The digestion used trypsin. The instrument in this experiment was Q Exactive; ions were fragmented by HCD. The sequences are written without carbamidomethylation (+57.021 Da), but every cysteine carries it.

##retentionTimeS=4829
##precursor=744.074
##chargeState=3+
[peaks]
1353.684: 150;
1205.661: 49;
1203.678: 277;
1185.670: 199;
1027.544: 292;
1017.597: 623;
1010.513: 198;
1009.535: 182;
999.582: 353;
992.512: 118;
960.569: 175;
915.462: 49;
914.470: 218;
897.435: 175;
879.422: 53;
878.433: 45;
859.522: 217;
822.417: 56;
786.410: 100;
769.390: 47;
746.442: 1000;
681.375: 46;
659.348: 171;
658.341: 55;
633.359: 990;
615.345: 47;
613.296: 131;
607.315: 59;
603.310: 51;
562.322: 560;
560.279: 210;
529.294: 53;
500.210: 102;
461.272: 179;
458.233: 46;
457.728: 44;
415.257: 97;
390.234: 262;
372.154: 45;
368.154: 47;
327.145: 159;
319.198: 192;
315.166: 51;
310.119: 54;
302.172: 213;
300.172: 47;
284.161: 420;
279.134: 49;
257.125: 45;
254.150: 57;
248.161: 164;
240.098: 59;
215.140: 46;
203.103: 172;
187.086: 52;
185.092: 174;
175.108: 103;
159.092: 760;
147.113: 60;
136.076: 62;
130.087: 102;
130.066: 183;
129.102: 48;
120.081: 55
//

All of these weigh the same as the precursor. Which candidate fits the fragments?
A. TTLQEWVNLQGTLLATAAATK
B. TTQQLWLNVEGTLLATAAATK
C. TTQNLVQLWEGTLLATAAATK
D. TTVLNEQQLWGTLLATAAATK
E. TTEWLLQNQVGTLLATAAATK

Option D: TTVLNEQQLWGTLLATAAATK. For the b and y ions, the match counts are 12 for A, 12 for B, 12 for C, 20 for D and 12 for E.

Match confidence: 0.99
Matched peaks: 746.442 (y8+); 633.359 (y7+); 159.092 (immonium W); 1017.597 (y11+); 562.322 (y6+); 284.161 (b3-H2O+); 999.582 (y11-H2O+); 1027.544 (b9+); 1203.678 (y12+); 390.234 (y4+); 914.470 (b8+); 859.522 (y9+); 302.172 (b3+); 1185.670 (y12-H2O+); 1010.513 (b9-NH3+); 319.198 (y3+); 1009.535 (b9-H2O+); 461.272 (y5+); 960.569 (y10+); 897.435 (b8-NH3+); 185.092 (b2-H2O+); 203.103 (b2+); 248.161 (y2+); 1353.684 (b12-H2O+); 175.108 (a2+); 500.210 (int NEQQ); 130.087 (y1-NH3+); 786.410 (b7+); 415.257 (b4+); 147.113 (y1+); 658.341 (b6+); 529.294 (b5+); 315.166 (int ATAA); 129.102 (y1-H2O+); 615.345 (y7-H2O+); 300.172 (int LW); 215.140 (int TL); 257.125 (int QQ); 372.154 (int NEQ)